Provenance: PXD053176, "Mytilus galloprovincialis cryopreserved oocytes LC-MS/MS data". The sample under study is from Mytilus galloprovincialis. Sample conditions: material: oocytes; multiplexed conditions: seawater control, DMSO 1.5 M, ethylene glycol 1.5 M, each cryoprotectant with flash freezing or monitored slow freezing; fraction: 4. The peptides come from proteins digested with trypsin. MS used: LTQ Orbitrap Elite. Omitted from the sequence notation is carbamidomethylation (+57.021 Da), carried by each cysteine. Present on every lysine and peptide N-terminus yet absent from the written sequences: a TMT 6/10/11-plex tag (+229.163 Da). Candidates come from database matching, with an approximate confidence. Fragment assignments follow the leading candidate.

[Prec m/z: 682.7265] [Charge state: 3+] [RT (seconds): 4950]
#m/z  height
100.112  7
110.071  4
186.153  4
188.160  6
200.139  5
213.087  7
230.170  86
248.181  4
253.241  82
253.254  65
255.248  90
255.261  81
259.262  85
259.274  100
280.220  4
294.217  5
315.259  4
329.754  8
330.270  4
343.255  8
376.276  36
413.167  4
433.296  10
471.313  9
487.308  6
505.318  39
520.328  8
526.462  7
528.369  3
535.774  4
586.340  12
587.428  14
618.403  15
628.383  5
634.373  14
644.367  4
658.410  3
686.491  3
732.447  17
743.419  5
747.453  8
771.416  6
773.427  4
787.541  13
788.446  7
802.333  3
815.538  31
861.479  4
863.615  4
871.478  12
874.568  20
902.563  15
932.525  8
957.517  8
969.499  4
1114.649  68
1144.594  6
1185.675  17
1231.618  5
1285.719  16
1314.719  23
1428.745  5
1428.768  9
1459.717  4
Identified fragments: cleaved tag (230.17) | b1^2 (294.22) | y1 (376.28) | int PDAE (413.17) | y2-H2O (487.31) | y2 (505.32) | b1 (587.43) | y3 (618.40) | b2 (686.49) | y4 (732.45) | a3 (787.54) | b3 (815.54) | y5 (861.48) | b4 (902.56) | y6 (932.53) | b6 (1114.65) | y8 (1144.59) | b7 (1185.68) | y9 (1231.62) | b8 (1314.72) | b9 (1428.77)
Ranked matches:
1) KVESPDAENIEK, near certain, 99%
Molecular formula: C81[13C]12H155N18[15N]3O29 | Precursor error: -1.8 ppm | Intensity explained: 36% | Cleavages seen: 10 of 11 | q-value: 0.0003 | Protein match: Protoporphyrinogen oxidase (MGAL_10B002553, A0A8B6GG85) | Residues: 484-495 | Neutral mass: 2045.158 Da